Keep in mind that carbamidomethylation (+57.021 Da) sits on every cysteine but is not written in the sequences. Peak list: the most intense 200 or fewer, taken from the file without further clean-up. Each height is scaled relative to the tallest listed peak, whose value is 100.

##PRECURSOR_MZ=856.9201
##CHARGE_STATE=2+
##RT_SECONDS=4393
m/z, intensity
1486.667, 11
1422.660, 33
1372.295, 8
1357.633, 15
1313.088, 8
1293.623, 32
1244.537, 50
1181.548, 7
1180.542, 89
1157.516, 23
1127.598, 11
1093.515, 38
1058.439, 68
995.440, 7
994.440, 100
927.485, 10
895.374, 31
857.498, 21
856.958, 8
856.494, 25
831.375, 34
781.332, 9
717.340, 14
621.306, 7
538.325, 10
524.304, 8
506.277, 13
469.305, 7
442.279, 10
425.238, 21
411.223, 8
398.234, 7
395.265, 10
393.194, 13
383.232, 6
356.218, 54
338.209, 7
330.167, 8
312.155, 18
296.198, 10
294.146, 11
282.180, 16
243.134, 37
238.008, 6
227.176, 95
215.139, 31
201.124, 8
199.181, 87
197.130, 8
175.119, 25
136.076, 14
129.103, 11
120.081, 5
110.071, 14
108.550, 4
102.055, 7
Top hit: LLELSVYNCDLAM[Oxidation]R
P(correct): 99%
Formula: C73H121N19O24S2 | Error: -1.0 ppm | Intensity explained: 81% | Bond coverage: 11 of 13 | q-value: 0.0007 | Stretches of unproven order: A12-M13
Identified fragments: 102.055 is imm. E, 136.076 is imm. Y, 175.119 is y1, 199.181 is a2, 201.124 is internal LS, 215.139 is internal LE-28, 227.176 is b2, 243.134 is internal LE, 312.155 is internal ELS-18, 330.167 is internal ELS, 338.209 is b3-18, 356.218 is b3, 393.194 is y3, 442.279 is y4-64, 469.305 is b4, 506.277 is y4, 538.325 is b5-18, 621.306 is y5, 717.340 is y6-64, 781.332 is y6, 831.375 is y7-64, 895.374 is y7, 994.440 is y8-64, 995.440 is y8-64 13C, 1058.439 is y8, 1093.515 is y9-64, 1157.516 is y9, 1180.542 is y10-64, 1181.548 is y10-64 13C, 1244.537 is y10, 1293.623 is y11-64, 1357.633 is y11, 1422.660 is y12-64, 1486.667 is y12

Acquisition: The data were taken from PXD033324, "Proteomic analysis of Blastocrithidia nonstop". Cell pellets lysed in SDT buffer, FASP digestion with trypsin; nanoLC on C18 (100 min gradient) coupled to an Orbitrap Elite, data-dependent top 10 HCD MS/MS. Sample conditions: organism: Blastocrithidia nonstop; strain: p57; material: cells; extract: tryptic peptides (FASP). Enzymatic digestion was performed using trypsin. Tandem mass spectra were obtained on LTQ Orbitrap Elite by means of HCD fragmentation.